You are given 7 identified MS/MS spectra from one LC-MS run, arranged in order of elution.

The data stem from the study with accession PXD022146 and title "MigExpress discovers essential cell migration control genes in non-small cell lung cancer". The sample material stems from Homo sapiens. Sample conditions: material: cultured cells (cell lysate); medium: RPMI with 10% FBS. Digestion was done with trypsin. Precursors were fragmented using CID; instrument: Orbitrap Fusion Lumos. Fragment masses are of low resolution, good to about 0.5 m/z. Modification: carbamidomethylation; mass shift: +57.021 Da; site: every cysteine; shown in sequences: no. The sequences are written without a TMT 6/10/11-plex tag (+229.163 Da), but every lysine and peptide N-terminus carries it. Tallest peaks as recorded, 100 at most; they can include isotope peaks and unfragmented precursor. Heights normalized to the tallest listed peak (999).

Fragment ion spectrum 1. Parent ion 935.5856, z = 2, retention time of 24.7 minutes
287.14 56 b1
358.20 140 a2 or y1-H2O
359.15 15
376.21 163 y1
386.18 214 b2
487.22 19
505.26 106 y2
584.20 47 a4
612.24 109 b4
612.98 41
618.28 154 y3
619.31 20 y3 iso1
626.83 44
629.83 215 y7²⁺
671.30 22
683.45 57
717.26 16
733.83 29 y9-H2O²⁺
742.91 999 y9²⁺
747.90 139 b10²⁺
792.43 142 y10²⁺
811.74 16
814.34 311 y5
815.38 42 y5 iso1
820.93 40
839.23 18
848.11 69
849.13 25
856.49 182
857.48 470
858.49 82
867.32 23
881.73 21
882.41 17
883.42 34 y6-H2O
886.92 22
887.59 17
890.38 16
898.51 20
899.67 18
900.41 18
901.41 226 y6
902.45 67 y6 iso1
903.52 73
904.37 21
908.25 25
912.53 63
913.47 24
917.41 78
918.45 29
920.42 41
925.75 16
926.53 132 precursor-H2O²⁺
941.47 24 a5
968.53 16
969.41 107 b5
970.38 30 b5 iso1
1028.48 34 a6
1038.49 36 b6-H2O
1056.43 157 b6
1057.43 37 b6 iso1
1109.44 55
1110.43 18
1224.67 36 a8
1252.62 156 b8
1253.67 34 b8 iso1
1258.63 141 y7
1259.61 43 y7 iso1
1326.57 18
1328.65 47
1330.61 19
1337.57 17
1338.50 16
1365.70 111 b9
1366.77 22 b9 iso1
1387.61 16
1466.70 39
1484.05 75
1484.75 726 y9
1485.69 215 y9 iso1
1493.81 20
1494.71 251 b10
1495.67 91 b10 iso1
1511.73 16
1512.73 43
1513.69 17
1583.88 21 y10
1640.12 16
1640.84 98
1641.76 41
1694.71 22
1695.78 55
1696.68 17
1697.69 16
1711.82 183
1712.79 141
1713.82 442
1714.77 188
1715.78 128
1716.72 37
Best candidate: GVPEKSPVLEK (prob. 0.99)
Theoretical neutral mass: 1869.1544 Da | Mass error: +1.2 ppm | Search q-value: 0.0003 | Protein match: Ladinin-1 (LAD1, O00515) | Residues: 172-182 | Protein's organism: Homo sapiens

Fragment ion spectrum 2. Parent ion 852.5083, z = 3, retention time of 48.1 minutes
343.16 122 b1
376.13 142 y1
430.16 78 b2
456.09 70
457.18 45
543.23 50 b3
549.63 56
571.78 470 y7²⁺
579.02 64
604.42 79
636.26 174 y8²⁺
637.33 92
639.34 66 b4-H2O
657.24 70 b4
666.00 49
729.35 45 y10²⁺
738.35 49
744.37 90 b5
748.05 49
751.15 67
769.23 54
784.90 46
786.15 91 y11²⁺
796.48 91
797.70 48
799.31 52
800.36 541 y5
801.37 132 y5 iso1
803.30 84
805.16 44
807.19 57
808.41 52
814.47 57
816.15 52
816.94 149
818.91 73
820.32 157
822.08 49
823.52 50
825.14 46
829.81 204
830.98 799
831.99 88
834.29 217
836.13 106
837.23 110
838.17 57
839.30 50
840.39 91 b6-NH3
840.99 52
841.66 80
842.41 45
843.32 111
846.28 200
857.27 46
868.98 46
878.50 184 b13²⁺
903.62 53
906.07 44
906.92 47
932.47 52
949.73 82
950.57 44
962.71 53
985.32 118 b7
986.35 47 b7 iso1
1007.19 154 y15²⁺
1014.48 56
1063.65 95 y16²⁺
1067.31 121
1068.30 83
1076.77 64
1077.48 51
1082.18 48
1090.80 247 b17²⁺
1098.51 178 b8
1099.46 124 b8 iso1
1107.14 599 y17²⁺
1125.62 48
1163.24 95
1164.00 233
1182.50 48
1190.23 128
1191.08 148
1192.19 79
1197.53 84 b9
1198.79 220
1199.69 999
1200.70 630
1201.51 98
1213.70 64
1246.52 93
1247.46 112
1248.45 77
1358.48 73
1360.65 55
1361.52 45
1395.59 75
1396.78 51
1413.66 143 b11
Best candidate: LSLNSLQLVSEWRPVVEK (prob. 0.99)
Theoretical neutral mass: 2554.4889 Da | Mass error: +5.6 ppm | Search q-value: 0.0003 | Protein match: tRNA (32-2'-O)-methyltransferase regulator THADA (THADA, Q6YHU6) | Residues: 934-951 | Protein's organism: Homo sapiens

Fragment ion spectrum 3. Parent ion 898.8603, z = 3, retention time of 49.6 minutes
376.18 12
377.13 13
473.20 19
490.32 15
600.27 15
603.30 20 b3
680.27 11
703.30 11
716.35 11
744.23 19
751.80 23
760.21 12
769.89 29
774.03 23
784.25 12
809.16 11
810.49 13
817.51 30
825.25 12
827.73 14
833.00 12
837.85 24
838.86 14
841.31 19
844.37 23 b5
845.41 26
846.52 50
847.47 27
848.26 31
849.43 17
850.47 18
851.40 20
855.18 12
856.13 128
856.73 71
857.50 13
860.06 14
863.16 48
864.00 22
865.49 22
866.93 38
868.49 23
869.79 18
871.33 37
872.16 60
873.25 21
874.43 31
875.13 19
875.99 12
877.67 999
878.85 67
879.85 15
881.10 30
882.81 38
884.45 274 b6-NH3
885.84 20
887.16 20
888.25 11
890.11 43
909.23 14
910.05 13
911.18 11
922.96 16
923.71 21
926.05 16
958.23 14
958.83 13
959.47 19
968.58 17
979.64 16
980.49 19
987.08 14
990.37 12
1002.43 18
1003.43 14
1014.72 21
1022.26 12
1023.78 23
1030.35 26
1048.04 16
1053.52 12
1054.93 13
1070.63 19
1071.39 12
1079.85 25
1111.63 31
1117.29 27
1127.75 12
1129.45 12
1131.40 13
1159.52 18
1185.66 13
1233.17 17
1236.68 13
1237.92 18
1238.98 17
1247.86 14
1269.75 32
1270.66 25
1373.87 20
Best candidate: FLILQGEVEQIAM(+15.99)M(+15.99)KPK (prob. 0.90)
Theoretical neutral mass: 2693.5469 Da | Mass error: +4.5 ppm | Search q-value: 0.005 | Protein match: Structural maintenance of chromosomes protein 4 (SMC4, Q9NTJ3) | Residues: 225-241 | Protein's organism: Homo sapiens

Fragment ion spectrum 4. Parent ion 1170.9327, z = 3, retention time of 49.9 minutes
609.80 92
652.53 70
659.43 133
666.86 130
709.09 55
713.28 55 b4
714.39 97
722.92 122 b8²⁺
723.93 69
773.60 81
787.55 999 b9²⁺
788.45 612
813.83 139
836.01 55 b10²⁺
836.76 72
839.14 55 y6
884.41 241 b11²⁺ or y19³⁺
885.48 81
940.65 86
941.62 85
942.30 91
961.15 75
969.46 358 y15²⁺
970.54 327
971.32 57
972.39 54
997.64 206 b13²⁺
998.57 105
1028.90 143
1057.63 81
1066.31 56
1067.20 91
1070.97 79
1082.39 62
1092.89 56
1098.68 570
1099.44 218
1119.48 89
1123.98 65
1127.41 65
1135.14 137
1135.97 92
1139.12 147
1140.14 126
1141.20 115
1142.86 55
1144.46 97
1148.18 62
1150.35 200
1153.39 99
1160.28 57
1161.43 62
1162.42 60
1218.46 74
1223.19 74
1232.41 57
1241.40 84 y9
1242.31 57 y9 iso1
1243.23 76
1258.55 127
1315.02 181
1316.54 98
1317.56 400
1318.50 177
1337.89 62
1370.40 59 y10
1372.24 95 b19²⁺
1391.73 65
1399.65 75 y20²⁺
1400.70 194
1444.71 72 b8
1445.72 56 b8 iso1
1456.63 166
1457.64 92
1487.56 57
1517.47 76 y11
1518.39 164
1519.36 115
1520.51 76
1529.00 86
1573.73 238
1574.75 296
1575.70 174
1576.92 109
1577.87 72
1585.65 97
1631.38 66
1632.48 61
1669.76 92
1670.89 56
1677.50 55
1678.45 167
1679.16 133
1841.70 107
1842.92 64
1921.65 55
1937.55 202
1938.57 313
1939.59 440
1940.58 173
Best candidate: LLQEFNKIEPPLIFECNQACSCWR (prob. 0.99)
Theoretical neutral mass: 3509.7664 Da | Mass error: +2.8 ppm | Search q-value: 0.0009 | Protein match: Histone-lysine N-methyltransferase EHMT2 (EHMT2, Q96KQ7) | Residues: 1002-1025 | Protein's organism: Homo sapiens

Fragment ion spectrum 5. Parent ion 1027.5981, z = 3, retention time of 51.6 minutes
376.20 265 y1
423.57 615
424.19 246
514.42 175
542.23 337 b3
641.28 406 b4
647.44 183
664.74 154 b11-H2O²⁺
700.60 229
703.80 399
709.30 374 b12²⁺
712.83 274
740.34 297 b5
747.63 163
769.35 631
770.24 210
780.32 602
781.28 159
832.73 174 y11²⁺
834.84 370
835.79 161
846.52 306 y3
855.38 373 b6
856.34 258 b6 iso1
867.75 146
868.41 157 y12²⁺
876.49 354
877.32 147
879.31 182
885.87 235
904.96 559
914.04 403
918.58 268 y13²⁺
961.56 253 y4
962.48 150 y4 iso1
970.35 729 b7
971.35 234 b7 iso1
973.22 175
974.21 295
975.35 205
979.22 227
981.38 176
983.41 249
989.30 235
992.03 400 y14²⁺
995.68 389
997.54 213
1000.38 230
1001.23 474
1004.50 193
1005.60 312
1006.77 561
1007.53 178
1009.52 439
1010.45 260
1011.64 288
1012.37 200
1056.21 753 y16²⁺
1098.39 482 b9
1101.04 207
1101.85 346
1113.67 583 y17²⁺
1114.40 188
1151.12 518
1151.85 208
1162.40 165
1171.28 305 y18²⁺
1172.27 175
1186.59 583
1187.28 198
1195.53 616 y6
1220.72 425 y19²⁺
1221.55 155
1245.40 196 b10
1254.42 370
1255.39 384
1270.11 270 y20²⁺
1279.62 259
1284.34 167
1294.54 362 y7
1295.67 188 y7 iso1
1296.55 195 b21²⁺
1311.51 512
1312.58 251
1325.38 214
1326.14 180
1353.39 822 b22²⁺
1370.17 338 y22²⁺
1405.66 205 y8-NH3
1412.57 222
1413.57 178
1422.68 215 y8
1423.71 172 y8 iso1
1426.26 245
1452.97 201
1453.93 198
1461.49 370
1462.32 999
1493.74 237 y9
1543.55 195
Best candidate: LAQVVDDGAFTAGLAQVSFDKLK (prob. 0.99)
Theoretical neutral mass: 3079.7526 Da | Mass error: +6.4 ppm | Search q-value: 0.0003 | Protein match: HEAT repeat-containing protein 5A (HEATR5A, Q86XA9) | Residues: 877-899 | Protein's organism: Homo sapiens

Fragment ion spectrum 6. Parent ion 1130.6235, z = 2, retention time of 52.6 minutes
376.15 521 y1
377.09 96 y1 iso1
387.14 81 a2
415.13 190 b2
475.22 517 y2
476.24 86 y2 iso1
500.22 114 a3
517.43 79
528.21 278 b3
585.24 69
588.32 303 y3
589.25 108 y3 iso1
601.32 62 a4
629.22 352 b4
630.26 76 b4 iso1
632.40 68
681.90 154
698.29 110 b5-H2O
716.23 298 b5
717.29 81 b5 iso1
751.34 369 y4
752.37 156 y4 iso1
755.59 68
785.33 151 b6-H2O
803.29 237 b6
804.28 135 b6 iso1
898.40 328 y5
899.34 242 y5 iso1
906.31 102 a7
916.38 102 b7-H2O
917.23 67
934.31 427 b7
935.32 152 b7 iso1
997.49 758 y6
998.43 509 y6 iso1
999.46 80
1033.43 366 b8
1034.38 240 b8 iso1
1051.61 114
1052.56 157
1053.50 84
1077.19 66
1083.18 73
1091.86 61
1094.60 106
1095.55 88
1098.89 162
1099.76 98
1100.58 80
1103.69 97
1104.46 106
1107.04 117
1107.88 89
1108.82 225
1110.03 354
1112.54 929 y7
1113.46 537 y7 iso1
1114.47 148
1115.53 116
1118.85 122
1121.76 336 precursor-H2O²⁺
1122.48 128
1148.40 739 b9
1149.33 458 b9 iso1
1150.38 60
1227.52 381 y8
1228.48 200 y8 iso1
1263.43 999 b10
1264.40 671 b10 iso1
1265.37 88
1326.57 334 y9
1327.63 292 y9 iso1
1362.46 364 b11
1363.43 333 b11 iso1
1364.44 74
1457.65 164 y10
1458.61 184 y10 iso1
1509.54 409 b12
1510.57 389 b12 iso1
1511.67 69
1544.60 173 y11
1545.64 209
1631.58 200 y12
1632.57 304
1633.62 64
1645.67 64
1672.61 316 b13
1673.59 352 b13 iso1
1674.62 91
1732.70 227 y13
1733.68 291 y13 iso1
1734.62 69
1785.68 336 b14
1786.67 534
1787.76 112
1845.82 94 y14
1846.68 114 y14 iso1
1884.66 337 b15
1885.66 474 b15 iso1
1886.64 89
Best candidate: GQLTSSMVDDVFYIVK (prob. 0.99)
Theoretical neutral mass: 2259.2227 Da | Mass error: +4.3 ppm | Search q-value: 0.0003 | Protein match: Conserved oligomeric Golgi complex subunit 4 (COG4, Q9H9E3) | Residues: 444-459 | Protein's organism: Homo sapiens

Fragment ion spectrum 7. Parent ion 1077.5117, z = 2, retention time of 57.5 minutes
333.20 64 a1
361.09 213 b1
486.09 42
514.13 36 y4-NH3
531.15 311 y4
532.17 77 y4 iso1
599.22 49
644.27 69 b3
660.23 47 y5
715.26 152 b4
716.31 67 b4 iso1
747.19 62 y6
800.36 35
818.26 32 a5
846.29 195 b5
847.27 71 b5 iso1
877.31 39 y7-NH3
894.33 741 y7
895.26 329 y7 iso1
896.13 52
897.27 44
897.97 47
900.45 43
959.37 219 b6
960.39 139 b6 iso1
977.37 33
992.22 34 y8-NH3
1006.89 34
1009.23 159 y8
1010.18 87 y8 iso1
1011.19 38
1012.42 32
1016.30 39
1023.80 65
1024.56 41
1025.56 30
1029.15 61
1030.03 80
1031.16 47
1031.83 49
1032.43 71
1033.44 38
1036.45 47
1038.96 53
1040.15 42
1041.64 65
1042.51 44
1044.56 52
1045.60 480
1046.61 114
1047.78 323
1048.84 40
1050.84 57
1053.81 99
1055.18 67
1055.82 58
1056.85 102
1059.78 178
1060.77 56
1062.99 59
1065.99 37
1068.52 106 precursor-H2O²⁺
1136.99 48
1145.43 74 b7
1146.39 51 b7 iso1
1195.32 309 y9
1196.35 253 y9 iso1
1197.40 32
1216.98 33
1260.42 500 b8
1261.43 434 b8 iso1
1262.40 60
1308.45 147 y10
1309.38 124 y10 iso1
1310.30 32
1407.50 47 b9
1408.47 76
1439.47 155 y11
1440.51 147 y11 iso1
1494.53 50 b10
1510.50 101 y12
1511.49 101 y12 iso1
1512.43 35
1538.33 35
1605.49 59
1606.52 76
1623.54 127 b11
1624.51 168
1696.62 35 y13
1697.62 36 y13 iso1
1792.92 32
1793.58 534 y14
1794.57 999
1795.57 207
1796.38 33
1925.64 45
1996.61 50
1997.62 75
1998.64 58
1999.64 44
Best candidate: MPWAMIWDFSEPVCR (prob. 0.99)
Theoretical neutral mass: 2153.0100 Da | Mass error: -0.5 ppm | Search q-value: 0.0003 | Protein match: Probable E3 ubiquitin-protein ligase IRF2BPL (IRF2BPL, Q9H1B7) | Residues: 22-36 | Protein's organism: Homo sapiens